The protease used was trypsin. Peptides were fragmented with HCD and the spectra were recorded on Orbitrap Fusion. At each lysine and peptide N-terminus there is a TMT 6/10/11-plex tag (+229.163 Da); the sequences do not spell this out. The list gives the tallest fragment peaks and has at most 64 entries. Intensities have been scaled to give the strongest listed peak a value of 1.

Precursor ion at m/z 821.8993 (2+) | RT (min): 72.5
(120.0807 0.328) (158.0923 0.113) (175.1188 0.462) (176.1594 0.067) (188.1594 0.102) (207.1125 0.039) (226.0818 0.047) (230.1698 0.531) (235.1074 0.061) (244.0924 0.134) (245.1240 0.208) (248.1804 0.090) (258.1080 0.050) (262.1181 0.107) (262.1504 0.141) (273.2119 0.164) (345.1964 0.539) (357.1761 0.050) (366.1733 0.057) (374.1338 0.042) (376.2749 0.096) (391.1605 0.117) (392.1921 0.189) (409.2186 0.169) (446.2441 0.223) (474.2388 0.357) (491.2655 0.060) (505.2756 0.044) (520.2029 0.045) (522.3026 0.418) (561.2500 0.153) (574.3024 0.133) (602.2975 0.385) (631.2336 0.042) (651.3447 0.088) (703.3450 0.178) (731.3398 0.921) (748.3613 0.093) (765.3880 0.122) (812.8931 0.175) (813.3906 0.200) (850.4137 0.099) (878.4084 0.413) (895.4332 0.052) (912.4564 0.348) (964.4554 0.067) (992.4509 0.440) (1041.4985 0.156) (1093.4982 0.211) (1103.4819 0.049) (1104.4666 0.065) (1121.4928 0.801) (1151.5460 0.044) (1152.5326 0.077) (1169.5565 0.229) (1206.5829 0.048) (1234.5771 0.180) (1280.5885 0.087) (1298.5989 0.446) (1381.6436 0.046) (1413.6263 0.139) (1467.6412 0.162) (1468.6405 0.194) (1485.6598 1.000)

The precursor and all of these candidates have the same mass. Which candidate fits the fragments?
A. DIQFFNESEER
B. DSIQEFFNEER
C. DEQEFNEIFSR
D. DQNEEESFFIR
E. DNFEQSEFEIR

The answer is C. The matched b and y ions number 3 for A, 3 for B, 19 for C, 3 for D and 3 for E.

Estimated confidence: 0.99
Assigned peaks: 175.1188 y1, 262.1504 y2, 409.2186 y3, 522.3026 y4, 651.3447 y5, 765.3880 y6, 912.4564 y7, 1041.4985 y8, 1169.5565 y9, 1298.5989 y10, 345.1964 b1, 474.2388 b2, 602.2975 b3, 731.3398 b4, 878.4084 b5, 992.4509 b6, 1121.4928 b7, 1234.5771 b8, 1381.6436 b9, 158.0923 y1-NH3, 245.1240 y2-NH3, 392.1921 y3-NH3, 505.2756 y4-NH3, 748.3613 y6-NH3, 895.4332 y7-NH3, 1151.5460 y9-H2O, 1152.5326 y9-NH3, 1280.5885 y10-H2O, 1103.4819 b7-H2O, 1104.4666 b7-NH3, 446.2441 a2, 574.3024 a3, 703.3450 a4, 850.4137 a5, 964.4554 a6, 1093.4982 a7, 1206.5829 a8, 812.8931 p-H2O 2+, 813.3906 p-NH3 2+, 207.1125 int. FS-CO, 226.0818 int. NE-H2O, 235.1074 int. FS, 244.0924 int. NE, 258.1080 int. EQ, 262.1181 int. FN, 357.1761 int. NEI, 391.1605 int. EFN, 520.2029 int. EFNE, 120.0807 immonium F, 230.1698 tag ion